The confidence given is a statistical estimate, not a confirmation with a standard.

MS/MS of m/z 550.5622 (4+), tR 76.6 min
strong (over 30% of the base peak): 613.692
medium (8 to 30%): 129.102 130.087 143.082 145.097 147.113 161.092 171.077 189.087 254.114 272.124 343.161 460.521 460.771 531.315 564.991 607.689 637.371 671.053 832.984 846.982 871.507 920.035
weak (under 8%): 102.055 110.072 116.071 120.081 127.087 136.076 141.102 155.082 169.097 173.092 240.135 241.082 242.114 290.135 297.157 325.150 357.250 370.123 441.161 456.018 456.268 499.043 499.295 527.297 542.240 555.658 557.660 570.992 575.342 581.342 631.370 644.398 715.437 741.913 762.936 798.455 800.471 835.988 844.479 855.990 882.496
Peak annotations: immonium E at 102.055; y1-H2O at 129.102; y1-NH3 at 130.087; immonium Y at 136.076; internal-AP-CO at 141.102; internal-AA at 143.082; internal-TA-CO at 145.097; y1 at 147.113; internal-TA-H2O at 155.082; a2 at 161.092; internal-AP at 169.097; b2-H2O at 171.077; internal-TA at 173.092; b2 at 189.087; internal-APA at 240.135; b3-H2O at 272.124; b3 at 290.135; b4-H2O at 343.161; y3 at 357.250; y14+++ at 557.660; y15+++ at 581.342; y16+++ at 613.692; y17+++ at 637.371; y18+++ at 671.053; y13++ at 800.471; y14++ at 835.988; y15++ at 871.507; y16++ at 920.035
Sequences that fit:
1. TSTAPAASPNVRRLEYKPIK: very likely, 90%
PTMs: none
Molecular formula: C97H163N29O29
Calculated monoisotopic mass: 2198.2172 Da
Explained intensity: 62%
Bond coverage: 8 of 19
Source protein: Pyruvate carboxylase, mitochondrial (PC, P11498)
Organism: Homo sapiens
Stretches of unproven order: T1-S2, S8-K17, P18-I19

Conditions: The sample under study is from Homo sapiens. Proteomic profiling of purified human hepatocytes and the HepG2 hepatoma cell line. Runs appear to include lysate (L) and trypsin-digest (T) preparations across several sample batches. Enzymatic digestion was performed using trypsin. MS2 fragmentation method: HCD.